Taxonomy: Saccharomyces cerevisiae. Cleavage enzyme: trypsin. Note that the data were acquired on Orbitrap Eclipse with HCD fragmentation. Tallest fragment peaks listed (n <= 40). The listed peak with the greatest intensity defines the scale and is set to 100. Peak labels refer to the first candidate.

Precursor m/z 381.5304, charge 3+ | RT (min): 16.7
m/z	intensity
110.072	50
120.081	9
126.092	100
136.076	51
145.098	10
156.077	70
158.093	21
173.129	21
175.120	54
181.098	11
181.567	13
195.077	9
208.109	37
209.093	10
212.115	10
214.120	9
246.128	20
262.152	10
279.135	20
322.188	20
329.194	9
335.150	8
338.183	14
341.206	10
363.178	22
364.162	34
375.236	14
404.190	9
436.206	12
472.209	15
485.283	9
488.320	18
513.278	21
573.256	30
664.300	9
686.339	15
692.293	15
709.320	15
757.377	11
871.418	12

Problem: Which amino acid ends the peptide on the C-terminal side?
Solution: Arginine (R).

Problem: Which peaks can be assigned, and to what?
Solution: 110.07 = immonium H | 145.10 = a2 | 158.09 = y1-NH3 | 175.12 = y1 | 335.15 = y2 | 472.21 = y3 | 573.26 = y4 | 686.34 = y5 | 757.38 = y6 | 871.42 = y7

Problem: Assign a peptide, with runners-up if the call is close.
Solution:
1. ATVNALTHC[Carbamidomethyl]R (high, 99%)

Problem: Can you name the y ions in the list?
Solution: y1, y2, y3, y4, y5, y6 and y7.

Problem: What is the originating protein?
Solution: ARF guanine-nucleotide exchange factor 2 (GEA2, P39993), residues 144 to 153.